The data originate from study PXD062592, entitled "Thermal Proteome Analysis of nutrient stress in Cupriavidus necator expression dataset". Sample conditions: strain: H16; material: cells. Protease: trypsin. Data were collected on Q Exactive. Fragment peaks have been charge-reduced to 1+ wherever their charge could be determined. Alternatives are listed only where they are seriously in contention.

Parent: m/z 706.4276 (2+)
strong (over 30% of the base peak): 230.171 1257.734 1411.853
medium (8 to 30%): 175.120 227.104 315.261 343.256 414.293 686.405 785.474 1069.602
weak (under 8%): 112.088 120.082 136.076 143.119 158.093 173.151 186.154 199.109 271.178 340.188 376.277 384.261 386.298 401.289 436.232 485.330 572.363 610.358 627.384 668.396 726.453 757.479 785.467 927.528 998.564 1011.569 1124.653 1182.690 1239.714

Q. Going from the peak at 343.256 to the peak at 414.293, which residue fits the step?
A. The match is alanine (A): gap 71.037, residue mass 71.037.

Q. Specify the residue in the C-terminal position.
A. The residue is arginine (R).

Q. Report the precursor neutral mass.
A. 1410.841 Da [(m/z − 1.00728) × 2].

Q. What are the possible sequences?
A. (tmt)-LAASNVPELIR, probability 0.99

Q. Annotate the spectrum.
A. 175.12 = y1 | 401.29 = y3 | 627.38 = y5 | 726.45 = y6 | 927.53 = y8 | 998.56 = y9 | 1069.60 = y10 | 343.26 = b1 | 414.29 = b2 | 485.33 = b3 | 572.36 = b4 | 686.41 = b5 | 785.47 = b6 | 1011.57 = b8 | 1124.65 = b9 | 158.09 = y1-NH3 | 271.18 = y2-NH3 | 384.26 = y3-NH3 | 610.36 = y5-NH3 | 668.40 = b5-H2O | 315.26 = a1 | 386.30 = a2 | 757.48 = a6 | 1411.85 = parent | 199.11 = internal PE-CO | 227.10 = internal PE | 340.19 = internal PEL | 112.09 = R-NH3 immonium | 230.17 = cleaved tag

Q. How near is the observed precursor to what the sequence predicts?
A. Theory gives m/z 706.4272; the error is then +0.6 ppm.

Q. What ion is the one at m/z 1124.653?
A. The ion at m/z 1124.653 is b9, corresponding to the first 9 residues (LAASNVPEL), charge 1+.

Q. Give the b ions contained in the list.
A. b1, b2, b3, b4, b5, b6, b8 and b9.

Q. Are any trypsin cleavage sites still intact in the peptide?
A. Missed sites: 0.